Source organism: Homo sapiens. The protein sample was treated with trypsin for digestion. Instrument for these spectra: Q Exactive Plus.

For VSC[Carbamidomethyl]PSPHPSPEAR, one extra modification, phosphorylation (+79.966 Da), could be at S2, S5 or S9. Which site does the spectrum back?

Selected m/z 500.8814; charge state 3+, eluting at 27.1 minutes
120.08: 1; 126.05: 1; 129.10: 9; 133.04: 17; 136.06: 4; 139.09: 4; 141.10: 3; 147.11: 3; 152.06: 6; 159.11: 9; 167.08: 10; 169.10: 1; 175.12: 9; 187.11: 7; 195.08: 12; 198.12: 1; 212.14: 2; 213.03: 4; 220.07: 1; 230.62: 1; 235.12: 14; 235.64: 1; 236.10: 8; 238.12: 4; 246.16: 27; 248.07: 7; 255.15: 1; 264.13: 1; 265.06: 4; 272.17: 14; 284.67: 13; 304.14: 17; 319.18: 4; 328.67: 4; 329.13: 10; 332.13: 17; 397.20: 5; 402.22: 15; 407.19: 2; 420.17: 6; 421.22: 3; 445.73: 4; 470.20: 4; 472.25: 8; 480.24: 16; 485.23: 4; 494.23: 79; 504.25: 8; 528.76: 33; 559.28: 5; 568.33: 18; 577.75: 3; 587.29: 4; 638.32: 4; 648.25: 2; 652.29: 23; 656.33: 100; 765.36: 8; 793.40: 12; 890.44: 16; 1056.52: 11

Assigned site S5: VSC[Carbamidomethyl]PS[Phospho]PHPSPEAR. There is a fit between b2 at 187.11 and y10^2 at 577.75 and S5, and none between b2 at 187.11 and y10^2 at 577.75 and S2. The site that agrees with y6 at 656.33, y7 at 793.40 and y8 at 890.44 is S5 and not S9.

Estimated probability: 0.99
Fragment ions: 175.12 [y1 +R]; 246.16 [y2 +A]; 472.25 [y4 +PE]; 559.28 [y5 +S]; 656.33 [y6 +P]; 328.67 [y6^2]; 793.40 [y7 +H]; 397.20 [y7^2]; 890.44 [y8 +P]; 445.73 [y8^2]; 577.75 [y10^2 +PS[Phospho]]; 187.11 [b2 +VS]; 638.32 [y6-H2O]; 480.24 [y9-H3PO4^2]; 1056.52 [y10-H3PO4]; 528.76 [y10-H3PO4^2]; 652.29 [y12-H3PO4^2]; 169.10 [b2-H2O]; 329.13 [b3-H2O]; 159.11 [a2]; 220.07 [int(SC[Carbamidomethyl]-CO)]; 235.12 [int(PH)]; 248.07 [int(SC[Carbamidomethyl])]; 265.06 [int(PS[Phospho])]; 133.04 [imm C(cam)]